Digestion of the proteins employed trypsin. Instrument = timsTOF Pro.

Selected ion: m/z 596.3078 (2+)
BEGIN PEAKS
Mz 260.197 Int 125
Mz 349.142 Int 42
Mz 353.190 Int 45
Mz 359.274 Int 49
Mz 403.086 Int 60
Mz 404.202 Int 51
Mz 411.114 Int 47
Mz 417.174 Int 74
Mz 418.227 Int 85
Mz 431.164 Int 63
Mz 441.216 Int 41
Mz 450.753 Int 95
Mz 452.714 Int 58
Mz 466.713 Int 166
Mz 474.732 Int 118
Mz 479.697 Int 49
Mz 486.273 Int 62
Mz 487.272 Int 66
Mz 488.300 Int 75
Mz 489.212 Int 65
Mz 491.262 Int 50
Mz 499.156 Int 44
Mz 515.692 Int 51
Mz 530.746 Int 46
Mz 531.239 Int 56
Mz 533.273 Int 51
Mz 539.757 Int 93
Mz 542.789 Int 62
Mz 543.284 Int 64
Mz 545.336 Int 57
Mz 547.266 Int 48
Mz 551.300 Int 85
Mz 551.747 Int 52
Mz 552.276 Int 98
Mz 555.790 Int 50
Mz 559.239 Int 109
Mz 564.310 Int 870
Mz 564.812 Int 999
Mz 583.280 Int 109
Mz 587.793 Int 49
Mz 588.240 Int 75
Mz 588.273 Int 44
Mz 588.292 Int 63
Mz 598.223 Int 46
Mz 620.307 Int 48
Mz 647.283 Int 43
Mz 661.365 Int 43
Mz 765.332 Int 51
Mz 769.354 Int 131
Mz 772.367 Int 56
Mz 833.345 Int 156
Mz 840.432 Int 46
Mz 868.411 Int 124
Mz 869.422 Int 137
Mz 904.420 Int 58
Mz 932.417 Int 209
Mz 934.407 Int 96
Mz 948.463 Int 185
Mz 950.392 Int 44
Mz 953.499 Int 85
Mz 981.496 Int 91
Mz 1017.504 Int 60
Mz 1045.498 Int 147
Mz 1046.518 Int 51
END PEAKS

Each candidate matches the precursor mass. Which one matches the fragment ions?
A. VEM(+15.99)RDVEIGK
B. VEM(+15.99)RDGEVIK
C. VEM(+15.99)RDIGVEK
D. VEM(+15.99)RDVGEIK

Chosen: B (VEM(+15.99)RDGEVIK). Number of matched b and y ions: 3 for A, 9 for B, 3 for C and 6 for D.

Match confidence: 99%
Peaks accounted for: [(260.20, "y_2"), (417.17, "b_7^2"), (466.71, "b_8^2"), (488.30, "y_4"), (545.34, "y_5"), (564.31, "p-64^2"), (564.81, "p-64^2 isotope"), (583.28, "b_5-64"), (587.79, "p-17^2"), (588.29, "p-17^2 isotope"), (647.28, "b_5"), (833.35, "b_7"), (868.41, "b_8-64"), (904.42, "a_8"), (932.42, "b_8"), (981.50, "b_9-64"), (1017.50, "a_9"), (1045.50, "b_9")]